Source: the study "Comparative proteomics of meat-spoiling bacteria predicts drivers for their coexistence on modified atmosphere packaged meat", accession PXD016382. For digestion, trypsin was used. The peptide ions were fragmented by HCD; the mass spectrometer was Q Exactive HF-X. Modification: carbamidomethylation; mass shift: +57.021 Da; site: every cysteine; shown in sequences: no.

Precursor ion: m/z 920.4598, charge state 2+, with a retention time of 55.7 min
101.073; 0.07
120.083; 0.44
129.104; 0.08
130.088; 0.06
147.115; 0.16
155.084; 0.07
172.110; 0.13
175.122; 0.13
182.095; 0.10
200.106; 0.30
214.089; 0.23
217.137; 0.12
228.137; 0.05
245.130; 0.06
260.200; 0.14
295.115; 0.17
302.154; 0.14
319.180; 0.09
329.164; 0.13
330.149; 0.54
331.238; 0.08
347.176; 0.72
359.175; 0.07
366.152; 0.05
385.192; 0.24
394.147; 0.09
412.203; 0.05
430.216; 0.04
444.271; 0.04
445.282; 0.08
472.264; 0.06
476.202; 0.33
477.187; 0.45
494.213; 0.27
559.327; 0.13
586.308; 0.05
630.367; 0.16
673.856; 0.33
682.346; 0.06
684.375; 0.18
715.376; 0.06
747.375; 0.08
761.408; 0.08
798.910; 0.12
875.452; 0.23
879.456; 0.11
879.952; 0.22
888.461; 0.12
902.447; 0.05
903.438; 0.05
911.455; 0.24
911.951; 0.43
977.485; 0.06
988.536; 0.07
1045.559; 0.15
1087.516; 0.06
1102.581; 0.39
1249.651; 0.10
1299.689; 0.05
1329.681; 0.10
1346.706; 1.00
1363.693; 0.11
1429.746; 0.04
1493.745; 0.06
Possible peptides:
  QAFM[Oxidation]PFGGINMANNALK, probability 0.99
Modified residues: oxidation on M4; Chemical formula: C81H126N22O23S2; Theoretical neutral mass: 1838.8808 Da; Share of listed intensity explained: 82%; Order taken from the database: Q1-A2
Matched peaks: 1346.71 is y13; 347.18 is b3; 330.15 is b3-NH3; 477.19 is b4-NH3; 120.08 is imm F; 911.95 is precursor-NH3(2+); 1102.58 is y11; 673.86 is y13(2+); 476.20 is b4-H2O; 200.11 is b2; 494.21 is b4; 911.46 is precursor-H2O(2+); 875.45 is y8; 295.12 is internal-FM[Oxidation]; 630.37 is y6; 147.12 is y1; 1045.56 is y10; 302.15 is internal-PFG; 260.20 is y2; 559.33 is y5; 329.16 is b3-H2O; 172.11 is a2; 217.14 is internal-PF-CO; 888.46 is precursor-CH4SO(2+); 182.10 is b2-H2O; 1329.68 is y13-NH3; 1249.65 is y12; 319.18 is a3; 747.38 is y14(2+); 445.28 is y4; 129.10 is y1-H2O; 761.41 is y7; 331.24 is y3; 359.18 is internal-PFGG; 101.07 is a1; 988.54 is y9; 130.09 is y1-NH3; 715.38 is y14-CH4SO(2+); 245.13 is internal-PF; 1493.75 is y14; 472.26 is internal-PFGGI; 228.14 is internal-IN; 586.31 is internal-PFGGIN; 366.15 is internal-AFM[Oxidation]; 1429.75 is y14-CH4SO; 430.22 is b4-CH4SO